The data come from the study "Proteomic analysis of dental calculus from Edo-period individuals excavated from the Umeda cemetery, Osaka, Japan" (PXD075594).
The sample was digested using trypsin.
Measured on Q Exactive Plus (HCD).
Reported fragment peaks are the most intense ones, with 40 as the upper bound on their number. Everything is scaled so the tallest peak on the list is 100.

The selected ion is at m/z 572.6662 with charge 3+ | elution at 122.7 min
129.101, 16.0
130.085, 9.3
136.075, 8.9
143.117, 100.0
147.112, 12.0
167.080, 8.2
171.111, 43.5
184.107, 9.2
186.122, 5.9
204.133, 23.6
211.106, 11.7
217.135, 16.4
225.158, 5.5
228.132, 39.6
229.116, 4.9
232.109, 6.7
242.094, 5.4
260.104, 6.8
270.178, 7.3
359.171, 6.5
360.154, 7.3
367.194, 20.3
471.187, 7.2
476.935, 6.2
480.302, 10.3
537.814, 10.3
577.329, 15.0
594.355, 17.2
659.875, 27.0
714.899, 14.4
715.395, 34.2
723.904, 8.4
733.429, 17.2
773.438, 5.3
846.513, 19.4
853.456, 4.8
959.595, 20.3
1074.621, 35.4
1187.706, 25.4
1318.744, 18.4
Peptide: GIVQMLDLLRPIYGK
Estimated probability: 0.99
Competing matches: none in contention
Molecular formula: C79H134N20O20S | Monoisotopic mass: 1714.9804 Da | Mass error: -2.1 ppm | Share of listed intensity explained: 89% | Bond coverage: 12 of 14 | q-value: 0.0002 | Precursor neutral mass: 1714.977 Da | Residues whose order the peaks leave open: G1-I2, P11-I12
Ions assigned: [(129.101, "y1-H2O"), (130.085, "y1-NH3"), (136.075, "imm. Y"), (143.117, "a2"), (147.112, "y1"), (171.111, "b2"), (186.122, "y2-H2O"), (204.133, "y2"), (228.132, "internal VQ"), (229.116, "internal LD"), (232.109, "internal QM-CO"), (260.104, "internal QM"), (270.178, "b3"), (359.171, "internal VQM"), (360.154, "internal MLD"), (367.194, "y3"), (480.302, "y8^2"), (537.814, "y9^2"), (577.329, "y5"), (594.355, "y10^2"), (659.875, "y11^2"), (714.899, "y12-H2O^2"), (715.395, "y12-NH3^2"), (723.904, "y12^2"), (733.429, "y6"), (773.438, "y13^2"), (846.513, "y7"), (959.595, "y8"), (1074.621, "y9"), (1187.706, "y10"), (1318.744, "y11")]